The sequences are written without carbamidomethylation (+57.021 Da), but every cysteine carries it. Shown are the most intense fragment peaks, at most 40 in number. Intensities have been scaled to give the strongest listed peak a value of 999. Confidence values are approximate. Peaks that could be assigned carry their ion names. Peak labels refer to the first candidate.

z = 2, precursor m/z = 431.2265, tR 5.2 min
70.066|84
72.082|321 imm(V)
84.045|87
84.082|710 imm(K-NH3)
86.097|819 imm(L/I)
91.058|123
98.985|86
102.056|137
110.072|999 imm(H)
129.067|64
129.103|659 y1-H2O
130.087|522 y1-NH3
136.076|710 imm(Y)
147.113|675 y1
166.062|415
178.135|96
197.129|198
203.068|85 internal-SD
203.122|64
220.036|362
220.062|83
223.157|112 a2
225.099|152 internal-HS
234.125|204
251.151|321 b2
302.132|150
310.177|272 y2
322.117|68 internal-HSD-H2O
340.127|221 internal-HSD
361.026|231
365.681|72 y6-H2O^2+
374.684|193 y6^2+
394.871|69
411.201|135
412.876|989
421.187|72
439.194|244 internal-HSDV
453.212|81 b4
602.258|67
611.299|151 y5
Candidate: IHSDVYK
Confidence in the match: 99%
Modifications: none; Chemical formula: C39H60N10O12; Error: -0.9 ppm; Bond coverage: 5 of 6; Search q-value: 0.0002; Source protein: Methionine--tRNA ligase, cytoplasmic (MES1, P00958); Residues: 271-277; Species: Saccharomyces cerevisiae; Observed mass: 860.438 Da; Residues the ladder does not order: S3-D4

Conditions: This sample is of Saccharomyces cerevisiae origin. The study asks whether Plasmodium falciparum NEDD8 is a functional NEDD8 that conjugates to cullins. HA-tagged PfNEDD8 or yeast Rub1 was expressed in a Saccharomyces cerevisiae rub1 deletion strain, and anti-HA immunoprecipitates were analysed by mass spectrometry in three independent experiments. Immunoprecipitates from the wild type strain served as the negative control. Anti-HA immunoprecipitation from yeast lysates; eluates run briefly into a 12% SDS-PAGE gel, single band excised, reduced, alkylated and trypsin digested in-gel, C18 ZipTip desalted; LC-MS/MS on a Q Exactive HF with HCD fragmentation. Recorded for this sample: strain: BY4741; material: anti-HA immunoprecipitate of cell lysate; genotype: rub1 deletion expressing HA-tagged P. falciparum NEDD8; treatment: anti-HA immunoprecipitation; medium: YPD; extract: in-gel tryptic digest. Proteins were cut into peptides with trypsin. Fragment spectra were generated by HCD and measured on Q Exactive HF.